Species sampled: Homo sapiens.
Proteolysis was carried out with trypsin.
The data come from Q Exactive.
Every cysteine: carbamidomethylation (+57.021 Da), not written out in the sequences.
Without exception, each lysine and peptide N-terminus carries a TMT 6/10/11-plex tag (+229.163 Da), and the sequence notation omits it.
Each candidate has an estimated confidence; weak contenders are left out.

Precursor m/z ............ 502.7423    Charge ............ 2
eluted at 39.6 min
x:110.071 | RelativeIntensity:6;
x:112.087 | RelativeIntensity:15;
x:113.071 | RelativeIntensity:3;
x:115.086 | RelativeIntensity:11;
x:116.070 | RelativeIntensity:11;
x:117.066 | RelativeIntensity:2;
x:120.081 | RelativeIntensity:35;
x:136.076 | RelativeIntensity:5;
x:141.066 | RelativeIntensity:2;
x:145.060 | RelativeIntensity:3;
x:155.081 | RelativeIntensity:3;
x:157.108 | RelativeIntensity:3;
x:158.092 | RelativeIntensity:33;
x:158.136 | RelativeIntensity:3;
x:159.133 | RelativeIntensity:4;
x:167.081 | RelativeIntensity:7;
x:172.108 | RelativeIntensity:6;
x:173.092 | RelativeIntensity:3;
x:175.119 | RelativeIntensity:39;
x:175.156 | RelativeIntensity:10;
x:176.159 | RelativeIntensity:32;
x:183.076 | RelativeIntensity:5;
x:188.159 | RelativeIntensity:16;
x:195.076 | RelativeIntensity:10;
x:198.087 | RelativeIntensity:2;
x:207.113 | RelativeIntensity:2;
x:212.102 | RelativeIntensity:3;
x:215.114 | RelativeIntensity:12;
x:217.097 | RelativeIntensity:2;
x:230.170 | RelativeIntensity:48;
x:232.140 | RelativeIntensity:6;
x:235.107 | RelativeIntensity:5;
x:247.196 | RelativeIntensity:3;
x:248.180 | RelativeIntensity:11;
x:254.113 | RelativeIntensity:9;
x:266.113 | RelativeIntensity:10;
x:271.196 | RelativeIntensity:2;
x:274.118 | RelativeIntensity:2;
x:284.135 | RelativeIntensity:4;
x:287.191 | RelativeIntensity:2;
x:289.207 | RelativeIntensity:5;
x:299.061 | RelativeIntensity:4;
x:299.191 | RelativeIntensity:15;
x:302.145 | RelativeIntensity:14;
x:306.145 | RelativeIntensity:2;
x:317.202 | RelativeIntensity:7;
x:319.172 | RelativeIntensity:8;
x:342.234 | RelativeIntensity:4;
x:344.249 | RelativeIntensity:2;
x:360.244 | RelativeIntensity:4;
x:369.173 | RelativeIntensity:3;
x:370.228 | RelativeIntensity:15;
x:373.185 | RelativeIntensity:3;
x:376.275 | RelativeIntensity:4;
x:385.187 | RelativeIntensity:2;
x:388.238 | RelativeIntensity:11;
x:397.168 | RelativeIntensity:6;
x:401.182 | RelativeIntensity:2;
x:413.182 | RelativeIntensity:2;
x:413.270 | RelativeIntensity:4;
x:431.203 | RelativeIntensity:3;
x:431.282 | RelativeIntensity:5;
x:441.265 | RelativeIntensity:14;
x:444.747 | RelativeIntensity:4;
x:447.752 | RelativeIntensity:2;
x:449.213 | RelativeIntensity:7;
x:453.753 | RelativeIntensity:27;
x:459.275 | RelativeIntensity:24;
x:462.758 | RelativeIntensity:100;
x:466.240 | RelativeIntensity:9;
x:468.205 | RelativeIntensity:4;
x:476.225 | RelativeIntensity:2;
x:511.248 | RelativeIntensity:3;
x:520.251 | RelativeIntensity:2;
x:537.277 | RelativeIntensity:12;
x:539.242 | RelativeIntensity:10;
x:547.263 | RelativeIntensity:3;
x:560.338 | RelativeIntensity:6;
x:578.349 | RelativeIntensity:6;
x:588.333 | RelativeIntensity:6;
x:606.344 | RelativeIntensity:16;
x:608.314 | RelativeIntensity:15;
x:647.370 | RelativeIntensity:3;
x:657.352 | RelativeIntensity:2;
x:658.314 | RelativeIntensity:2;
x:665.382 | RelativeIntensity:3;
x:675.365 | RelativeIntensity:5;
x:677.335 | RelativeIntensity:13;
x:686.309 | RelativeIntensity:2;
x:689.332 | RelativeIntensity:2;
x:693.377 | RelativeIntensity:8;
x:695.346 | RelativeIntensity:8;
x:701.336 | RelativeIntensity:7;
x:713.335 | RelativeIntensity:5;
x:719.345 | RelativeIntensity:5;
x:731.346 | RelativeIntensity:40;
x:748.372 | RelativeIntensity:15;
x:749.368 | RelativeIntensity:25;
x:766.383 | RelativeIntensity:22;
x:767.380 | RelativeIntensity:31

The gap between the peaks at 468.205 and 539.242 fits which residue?
A residue mass of 71.037, that of alanine (A), matches the observed gap of 71.037.

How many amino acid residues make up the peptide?
A total of 7 residues.

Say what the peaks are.
imm R-NH3 (112.087) | imm F (120.081) | y1-H2O (157.108) | y1-NH3 (158.092) | y1 (175.119) | y2-NH3 (215.114) | cleaved tag (230.170) | y2 (232.140) | y3-NH3 (302.145) | AFS internal (306.145) | y3 (319.172) | a1 (369.173) | b2-H3PO4 (370.228) | b1 (397.168) | b3-H3PO4 (441.265) | y4-NH3 (449.213) | prec-H3PO4++ (453.753) | y4 (466.240) | b2 (468.205) | a3 (511.248) | y5-NH3 (520.251) | y5 (537.277) | b3 (539.242) | b4-H3PO4 (588.333) | y6 (608.314) | a4 (658.314) | b5-H3PO4 (675.365) | b4 (686.309)

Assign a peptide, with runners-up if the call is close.
S[+79.9663]AAFSGR
Confidence: 0.99
Also possible: none

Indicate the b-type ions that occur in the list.
b1, b2, b3 and b4.

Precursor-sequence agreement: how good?
The mass error is +0.9 ppm, as the calculated m/z is 502.7418.